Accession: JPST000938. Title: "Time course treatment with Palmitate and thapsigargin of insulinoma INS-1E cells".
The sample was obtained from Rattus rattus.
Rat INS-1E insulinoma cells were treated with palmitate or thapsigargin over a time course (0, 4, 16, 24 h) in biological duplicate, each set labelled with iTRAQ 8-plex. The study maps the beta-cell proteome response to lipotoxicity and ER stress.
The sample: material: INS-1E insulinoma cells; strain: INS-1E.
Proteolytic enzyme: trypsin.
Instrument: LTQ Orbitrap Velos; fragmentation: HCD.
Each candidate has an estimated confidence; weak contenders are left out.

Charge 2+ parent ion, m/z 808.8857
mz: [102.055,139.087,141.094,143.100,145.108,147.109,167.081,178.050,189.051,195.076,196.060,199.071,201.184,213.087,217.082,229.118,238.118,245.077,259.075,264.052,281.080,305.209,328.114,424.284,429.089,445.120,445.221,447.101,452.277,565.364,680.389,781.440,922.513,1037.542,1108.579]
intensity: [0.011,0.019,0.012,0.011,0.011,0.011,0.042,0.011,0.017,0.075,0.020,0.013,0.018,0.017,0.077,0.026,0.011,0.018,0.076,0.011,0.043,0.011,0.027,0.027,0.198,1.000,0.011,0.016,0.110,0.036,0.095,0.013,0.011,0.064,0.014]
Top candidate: [iTRAQ8plex]-FLDELDAVEM[Oxidation]D, 99%
Modifications: an iTRAQ 8-plex tag on the N-terminus and oxidation on M10 | Formula: C63[13C]7H109N14[15N]O26S | Calculated mass: 1615.7594 Da | Error: -1.6 ppm | Bonds covered: 7 of 10 | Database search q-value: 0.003 | Measured neutral mass: 1615.757 Da
Ion assignments:
281.080: y_2
452.277: b_1
565.364: b_2
680.389: b_3
922.513: b_5
1037.542: b_6
1108.579: b_7
217.082: y_2-64
424.284: a_1
102.055: imm. E
305.209: intact tag